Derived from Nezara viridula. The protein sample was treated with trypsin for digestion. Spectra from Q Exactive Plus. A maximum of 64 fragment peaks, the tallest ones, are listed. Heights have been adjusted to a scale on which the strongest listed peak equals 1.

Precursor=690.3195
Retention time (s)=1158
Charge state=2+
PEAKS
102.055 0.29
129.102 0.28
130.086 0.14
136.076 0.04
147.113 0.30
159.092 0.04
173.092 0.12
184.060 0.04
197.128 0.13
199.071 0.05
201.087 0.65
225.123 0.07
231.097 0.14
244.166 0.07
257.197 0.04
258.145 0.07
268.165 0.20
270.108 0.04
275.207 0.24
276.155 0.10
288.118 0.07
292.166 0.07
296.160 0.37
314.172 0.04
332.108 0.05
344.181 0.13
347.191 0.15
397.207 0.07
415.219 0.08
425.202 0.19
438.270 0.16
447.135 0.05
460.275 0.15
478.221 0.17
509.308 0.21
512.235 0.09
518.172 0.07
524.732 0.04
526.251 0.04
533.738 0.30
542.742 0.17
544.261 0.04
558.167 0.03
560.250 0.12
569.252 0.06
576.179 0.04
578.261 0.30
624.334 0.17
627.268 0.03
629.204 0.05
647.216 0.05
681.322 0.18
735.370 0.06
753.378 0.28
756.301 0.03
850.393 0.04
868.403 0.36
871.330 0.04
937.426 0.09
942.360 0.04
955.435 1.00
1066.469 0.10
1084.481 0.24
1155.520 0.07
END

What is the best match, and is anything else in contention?
  [Gln->pyro-Glu]-QLAESDEDAYKK, 99%

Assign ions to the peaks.
- y1, 147.113
- y2, 275.207
- y3, 438.270
- y4, 509.308
- y5, 624.334
- y6, 753.378
- y7, 868.403
- y8, 955.435
- y8^2, 478.221
- y9, 1084.481
- y9^2, 542.742
- y10, 1155.520
- y10^2, 578.261
- b2, 225.123
- b3, 296.160
- b4, 425.202
- b5, 512.235
- b7, 756.301
- b8, 871.330
- b9, 942.360
- y1-H2O, 129.102
- y1-NH3, 130.086
- y2-H2O, 257.197
- y6-H2O, 735.370
- y7-H2O, 850.393
- y8-H2O, 937.426
- y9-H2O, 1066.469
- y9-H2O^2, 533.738
- y10-H2O^2, 569.252
- a2, 197.128
- a3, 268.165
- a4, 397.207
- int(AE-CO), 173.092
- int(AE), 201.087
- int(AES-H2O), 270.108
- int(AES), 288.118
- int(YK), 292.166
- int(LAE), 314.172
- int(ESD), 332.108
- int(SDED), 447.135
- Imm-E, 102.055
- Imm-Y, 136.076